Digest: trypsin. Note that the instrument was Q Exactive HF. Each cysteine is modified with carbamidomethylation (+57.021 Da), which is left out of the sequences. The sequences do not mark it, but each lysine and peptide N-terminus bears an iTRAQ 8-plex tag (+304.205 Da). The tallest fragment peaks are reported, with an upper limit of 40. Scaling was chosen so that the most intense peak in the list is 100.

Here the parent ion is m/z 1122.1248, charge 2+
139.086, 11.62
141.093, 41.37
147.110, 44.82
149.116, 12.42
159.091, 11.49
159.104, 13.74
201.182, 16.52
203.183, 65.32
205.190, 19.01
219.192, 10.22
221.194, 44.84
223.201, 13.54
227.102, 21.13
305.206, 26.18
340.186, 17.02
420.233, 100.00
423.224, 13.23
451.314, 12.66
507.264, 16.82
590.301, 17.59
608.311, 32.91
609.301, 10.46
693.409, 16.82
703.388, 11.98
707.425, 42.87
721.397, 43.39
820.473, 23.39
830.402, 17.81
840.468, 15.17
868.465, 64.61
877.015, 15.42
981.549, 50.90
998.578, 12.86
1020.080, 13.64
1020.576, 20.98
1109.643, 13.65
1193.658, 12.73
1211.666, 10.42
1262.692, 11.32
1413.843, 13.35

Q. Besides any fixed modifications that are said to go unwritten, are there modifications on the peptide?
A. Nope.

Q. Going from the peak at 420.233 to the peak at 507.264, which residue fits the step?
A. Peak-to-peak difference 87.031; matches serine (S), residue mass 87.032.

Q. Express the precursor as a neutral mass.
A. Evaluating 2 × (m/z − 1.00728) gives 2242.235 Da.

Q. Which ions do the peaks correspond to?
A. 159.09 -> imm W; 227.10 -> int(PE); 340.19 -> int(PEL); 420.23 -> b1; 507.26 -> b2; 590.30 -> b3-H2O; 608.31 -> b3; 703.39 -> b4-H2O; 707.43 -> b7²⁺; 721.40 -> b4; 820.47 -> b9²⁺; 830.40 -> y7; 840.47 -> a5; 868.47 -> b5; 877.02 -> b10²⁺; 981.55 -> b6; 1020.08 -> b13²⁺; 1020.58 -> b13²⁺ 13C; 1262.69 -> y8; 1413.84 -> b7

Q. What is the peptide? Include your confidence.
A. DSTLFIKPELTANW
Est. probability: 99%

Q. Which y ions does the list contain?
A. y7 and y8.

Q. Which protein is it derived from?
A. Beta-1,3-glucan binding protein (C7M84_006199, A0A423TFV7), residues 103 to 116 (not unique: other genes encoding it, 2).